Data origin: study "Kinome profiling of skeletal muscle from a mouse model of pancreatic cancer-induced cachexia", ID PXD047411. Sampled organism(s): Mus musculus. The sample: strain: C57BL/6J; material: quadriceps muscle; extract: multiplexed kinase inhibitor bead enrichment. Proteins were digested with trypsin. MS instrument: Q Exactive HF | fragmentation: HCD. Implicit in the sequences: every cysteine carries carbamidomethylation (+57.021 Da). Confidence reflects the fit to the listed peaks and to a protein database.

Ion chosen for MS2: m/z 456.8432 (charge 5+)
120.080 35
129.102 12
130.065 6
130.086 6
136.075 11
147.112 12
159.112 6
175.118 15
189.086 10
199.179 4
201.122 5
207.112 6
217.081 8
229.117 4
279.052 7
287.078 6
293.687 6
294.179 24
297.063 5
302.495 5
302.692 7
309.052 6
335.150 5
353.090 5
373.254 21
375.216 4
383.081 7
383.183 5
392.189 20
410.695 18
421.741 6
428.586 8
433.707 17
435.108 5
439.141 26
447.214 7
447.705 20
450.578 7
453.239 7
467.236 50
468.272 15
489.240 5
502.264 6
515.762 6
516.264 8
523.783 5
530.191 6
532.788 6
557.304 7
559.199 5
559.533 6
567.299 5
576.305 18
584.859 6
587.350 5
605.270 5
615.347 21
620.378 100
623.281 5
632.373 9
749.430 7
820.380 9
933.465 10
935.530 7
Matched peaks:
147.112 y1
294.179 y2
749.430 y6
375.216 y6(2+)
935.530 y8
468.272 y8(2+)
532.788 y9(2+)
576.305 y10(2+)
820.380 b7
410.695 b7(2+)
933.465 b8
467.236 b8(2+)
515.762 b9(2+)
129.102 y1-H2O
130.086 y1-NH3
523.783 y9-H2O(2+)
567.299 y10-H2O(2+)
453.239 precursor-H2O(5+)
120.080 F immonium
516.264 b9(2+) isotope
Top hit: DAHRPGWLPVSESVTRPTFK
Estimated confidence: 90%
Formula: C103H158N30O29
Calculated monoisotopic mass: 2279.1811 Da
Mass error: -0.6 ppm
Intensity explained: 36%
Bond coverage: 9 of 19
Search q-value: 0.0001
Protein: Titin (Ttn, A2ASS6)
Protein positions: 31662-31681
Neutral mass: 2279.180 Da
Stretches of unproven order: D1-W7, S13-V14, T15-T18